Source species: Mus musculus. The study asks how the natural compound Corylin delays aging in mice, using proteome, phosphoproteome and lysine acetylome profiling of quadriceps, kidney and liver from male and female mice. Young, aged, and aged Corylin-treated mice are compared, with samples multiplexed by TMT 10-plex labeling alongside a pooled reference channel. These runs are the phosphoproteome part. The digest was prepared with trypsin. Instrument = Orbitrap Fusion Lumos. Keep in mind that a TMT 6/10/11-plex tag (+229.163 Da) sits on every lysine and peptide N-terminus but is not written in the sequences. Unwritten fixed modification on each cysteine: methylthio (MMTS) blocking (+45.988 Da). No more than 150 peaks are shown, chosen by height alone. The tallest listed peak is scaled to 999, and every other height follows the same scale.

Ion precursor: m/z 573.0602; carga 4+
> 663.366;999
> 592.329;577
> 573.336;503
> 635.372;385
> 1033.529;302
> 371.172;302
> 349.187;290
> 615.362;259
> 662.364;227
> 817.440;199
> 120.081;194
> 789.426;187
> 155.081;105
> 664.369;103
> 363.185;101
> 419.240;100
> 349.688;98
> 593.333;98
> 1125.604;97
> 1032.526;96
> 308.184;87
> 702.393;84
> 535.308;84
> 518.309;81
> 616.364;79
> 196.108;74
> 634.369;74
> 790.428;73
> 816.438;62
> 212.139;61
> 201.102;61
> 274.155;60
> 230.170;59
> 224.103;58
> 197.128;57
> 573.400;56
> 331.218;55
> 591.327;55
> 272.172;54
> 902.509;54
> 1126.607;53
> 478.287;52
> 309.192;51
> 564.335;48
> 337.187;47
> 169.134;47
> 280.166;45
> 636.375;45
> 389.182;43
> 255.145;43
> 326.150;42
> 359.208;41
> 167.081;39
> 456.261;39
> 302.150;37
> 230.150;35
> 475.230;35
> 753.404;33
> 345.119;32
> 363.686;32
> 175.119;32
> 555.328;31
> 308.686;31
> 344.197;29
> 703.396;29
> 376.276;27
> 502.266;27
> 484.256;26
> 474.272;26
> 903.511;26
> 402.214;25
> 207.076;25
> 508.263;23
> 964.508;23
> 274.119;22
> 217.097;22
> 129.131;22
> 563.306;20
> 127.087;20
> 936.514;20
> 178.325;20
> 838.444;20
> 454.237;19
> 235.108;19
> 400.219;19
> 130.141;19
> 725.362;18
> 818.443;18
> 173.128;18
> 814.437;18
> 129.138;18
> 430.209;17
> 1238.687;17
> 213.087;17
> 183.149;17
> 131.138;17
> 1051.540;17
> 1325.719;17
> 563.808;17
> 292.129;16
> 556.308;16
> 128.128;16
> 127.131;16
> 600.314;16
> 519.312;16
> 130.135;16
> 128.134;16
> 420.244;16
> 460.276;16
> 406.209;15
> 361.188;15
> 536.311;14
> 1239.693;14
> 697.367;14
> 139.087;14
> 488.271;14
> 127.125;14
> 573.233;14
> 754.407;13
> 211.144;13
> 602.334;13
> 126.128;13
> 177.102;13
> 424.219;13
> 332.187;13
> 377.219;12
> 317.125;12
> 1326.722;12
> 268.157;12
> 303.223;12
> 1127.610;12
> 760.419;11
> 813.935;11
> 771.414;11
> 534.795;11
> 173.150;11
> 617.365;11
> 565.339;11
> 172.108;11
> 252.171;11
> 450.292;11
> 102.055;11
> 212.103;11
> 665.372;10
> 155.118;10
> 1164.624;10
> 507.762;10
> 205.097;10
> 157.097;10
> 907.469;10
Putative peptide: TFGGAPGFSLGS(-18.01)PLSSPVFPR (confidence 85%)
Formula: C105[13C]4H162N25[15N]O28
Calculated mass: 2288.2156 Da
Bond coverage: 19 of 20
Taxon: Mus musculus
Order not fixed by the main ion series: S12-P13
Annotated peaks: b5 = 663.366 | b4 = 592.329 | a5 = 635.372 | b9-H2O = 1033.529 | y5 = 615.362 | b7 = 817.440 | F immonium = 120.081 | y7 = 789.426 | PG internal = 155.081 | b5 13C = 664.369 | y3 = 419.240 | b4 13C = 593.333 | y11 = 1125.604 | y5(2+) = 308.184 | y6 = 702.393 | b3 = 535.308 | y4 = 518.309 | y5 13C = 616.364 | y7 13C = 790.428 | cleaved tag = 230.170 | GS(-18.01)P internal = 224.103 | PV internal = 197.128 | b1 = 331.218 | y2 = 272.172 | y8 = 902.509 | y11 13C = 1126.607 | b2 = 478.287 | a4 = 564.335 | LGS(-18.01)P internal = 337.187 | PV-CO internal = 169.134 | S(-18.01)PL internal = 280.166 | a5 13C = 636.375 | PGFS internal = 389.182 | y2-NH3 = 255.145 | S(-18.01)P internal = 167.081 | PGF internal = 302.150 | y1 = 175.119 | y5(2+) 13C = 308.686 | PVF internal = 344.197 | y6 13C = 703.396 | PGFSL internal = 502.266 | y8 13C = 903.511 | y3-NH3 = 402.214 | b8 = 964.508 | GFS-H2O internal = 274.119 | FS-H2O internal = 217.097 | tag reporter = 129.131 | y11(2+) = 563.306 | PG-CO internal = 127.087 | a8 = 936.514 | FS internal = 235.108 | tag reporter = 130.141 | b7 13C = 818.443 | y16(2+) 13C = 814.437 | tag reporter = 129.138 | y12 = 1238.687 | PL-CO internal = 183.149 | tag reporter = 131.138 | b9 = 1051.540 | y13 = 1325.719 | y11(2+) 13C = 563.808 | GFS internal = 292.129 | tag reporter = 128.128 | tag reporter = 127.131 | y4 13C = 519.312 | tag reporter = 130.135 | tag reporter = 128.134 | y3 13C = 420.244 | b2-H2O = 460.276 | b3 13C = 536.311 | y12 13C = 1239.693 | S(-18.01)P-CO internal = 139.087 | tag reporter = 127.125 | PL internal = 211.144 | tag reporter = 126.128 | FG-CO internal = 177.102 | y13 13C = 1326.722 | a1 = 303.223 | y11 13C2 = 1127.610 | b6 = 760.419 | y16(2+) = 813.935 | y7-H2O = 771.414 | y10(2+) = 534.795 | y5 13C2 = 617.365 | a4 13C = 565.339 | a2 = 450.292 | b5 13C2 = 665.372 | b10 = 1164.624 | FG internal = 205.097